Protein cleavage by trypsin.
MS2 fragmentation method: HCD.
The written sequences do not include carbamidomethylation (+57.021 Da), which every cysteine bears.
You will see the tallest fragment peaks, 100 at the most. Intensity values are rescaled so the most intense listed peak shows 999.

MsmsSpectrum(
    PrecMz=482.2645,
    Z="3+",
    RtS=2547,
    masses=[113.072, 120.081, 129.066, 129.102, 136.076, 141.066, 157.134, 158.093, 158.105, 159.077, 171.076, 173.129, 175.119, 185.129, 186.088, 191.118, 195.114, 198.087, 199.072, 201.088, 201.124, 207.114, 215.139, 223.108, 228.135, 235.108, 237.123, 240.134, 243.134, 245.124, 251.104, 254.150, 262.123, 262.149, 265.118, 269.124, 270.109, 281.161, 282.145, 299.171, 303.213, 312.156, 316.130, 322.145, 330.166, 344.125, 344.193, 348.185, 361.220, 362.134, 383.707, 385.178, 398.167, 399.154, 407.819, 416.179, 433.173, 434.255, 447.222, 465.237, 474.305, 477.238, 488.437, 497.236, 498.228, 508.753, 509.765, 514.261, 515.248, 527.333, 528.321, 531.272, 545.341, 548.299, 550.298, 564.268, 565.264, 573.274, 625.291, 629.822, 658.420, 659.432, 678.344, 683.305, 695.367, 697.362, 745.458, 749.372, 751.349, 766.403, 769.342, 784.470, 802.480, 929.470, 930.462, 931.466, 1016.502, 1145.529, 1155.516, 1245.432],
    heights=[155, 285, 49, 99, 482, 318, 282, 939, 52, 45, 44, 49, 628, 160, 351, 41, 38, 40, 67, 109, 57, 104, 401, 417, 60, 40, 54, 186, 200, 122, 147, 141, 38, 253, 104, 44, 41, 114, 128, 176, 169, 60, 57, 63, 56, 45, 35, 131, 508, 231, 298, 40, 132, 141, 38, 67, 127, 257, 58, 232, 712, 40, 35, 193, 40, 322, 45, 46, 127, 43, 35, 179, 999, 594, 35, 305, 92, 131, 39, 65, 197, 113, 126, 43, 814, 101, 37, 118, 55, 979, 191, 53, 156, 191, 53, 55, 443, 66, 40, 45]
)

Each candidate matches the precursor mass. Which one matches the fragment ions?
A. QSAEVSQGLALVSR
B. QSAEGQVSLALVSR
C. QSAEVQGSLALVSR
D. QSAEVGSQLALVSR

Option C, QSAEVQGSLALVSR. Series b and y, matched ions: 8 for A, 8 for B, 10 for C and 8 for D.

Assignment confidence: confident, 99%
Peak labels: y(5) 545.341, y(1)-NH3 158.093, y(4) 474.305, y(1) 175.119, y(3) 361.220, y(2) 262.149, y(6) 658.420, b(5)-H2O 497.236, b(8)-H2O 769.342, y(8) 802.480, b(4)-NH3 399.154, b(4)-H2O 398.167, b(5) 515.248, y(2)-NH3 245.124, b(4) 416.179, b(2)-NH3 199.072, y(8)-H2O 784.470, b(3)-H2O 269.124, b(7)-NH3 683.305, y(5)-H2O 527.333, b(3)-NH3 270.109, b(2)-H2O 198.087, b(6)-H2O 625.291, y(7) 745.458, y(3)-NH3 344.193